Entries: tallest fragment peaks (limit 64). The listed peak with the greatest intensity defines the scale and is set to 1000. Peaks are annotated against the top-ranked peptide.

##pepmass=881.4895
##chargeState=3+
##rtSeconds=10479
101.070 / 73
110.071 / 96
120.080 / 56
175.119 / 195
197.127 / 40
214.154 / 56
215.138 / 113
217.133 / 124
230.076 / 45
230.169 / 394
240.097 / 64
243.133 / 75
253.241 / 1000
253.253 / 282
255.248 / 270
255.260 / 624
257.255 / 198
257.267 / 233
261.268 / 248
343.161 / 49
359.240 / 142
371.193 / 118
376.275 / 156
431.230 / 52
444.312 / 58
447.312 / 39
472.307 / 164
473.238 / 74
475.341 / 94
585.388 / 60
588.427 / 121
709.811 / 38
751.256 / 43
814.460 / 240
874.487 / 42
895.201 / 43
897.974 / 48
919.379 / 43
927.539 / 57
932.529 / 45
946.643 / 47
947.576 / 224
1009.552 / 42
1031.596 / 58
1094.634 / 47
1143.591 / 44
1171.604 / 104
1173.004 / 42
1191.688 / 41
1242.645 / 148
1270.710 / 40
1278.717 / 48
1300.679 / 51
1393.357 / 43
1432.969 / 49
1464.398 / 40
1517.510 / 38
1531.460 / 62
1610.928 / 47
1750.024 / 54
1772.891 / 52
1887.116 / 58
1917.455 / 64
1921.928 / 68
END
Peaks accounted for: 175.119 y1 +R | 359.240 y3 +LA | 1031.596 y7 | 472.307 b2 +NK[TMT6plex] | 585.388 b3 +L | 814.460 b5 +ND | 927.539 b6 +L | 1171.604 b8 +ED | 1242.645 b9 +A | 1270.710 y9-NH3 | 444.312 a2 | 101.070 immonium Q | 230.169 cleaved tag
Ranking:
1) NK[TMT6plex]LNDLEDALQQAK[TMT6plex]EDLAR (almost certain, 99%)
Monoisotopic mass: 2641.4441 Da; Error: +1.0 ppm; Matched intensity: 23%; Cleavages seen: 9 of 18; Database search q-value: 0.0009; Protein: Keratin, type II cytoskeletal 1 (KRT1, P04264); Location: 442-460; Measured neutral mass: 2641.447 Da; Residues the ladder does not order: N1-K2, N4-D5, E7-D8, L10-Q12, A13-D16, L17-A18

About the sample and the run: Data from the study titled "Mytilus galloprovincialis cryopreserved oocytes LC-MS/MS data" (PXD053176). The sample under study is from Mytilus galloprovincialis. The sample: material: oocytes; multiplexed conditions: seawater control, DMSO 1.5 M, ethylene glycol 1.5 M, each cryoprotectant with flash freezing or monitored slow freezing; fraction: 5. Enzyme used for proteolysis: trypsin. Spectra from LTQ Orbitrap Elite.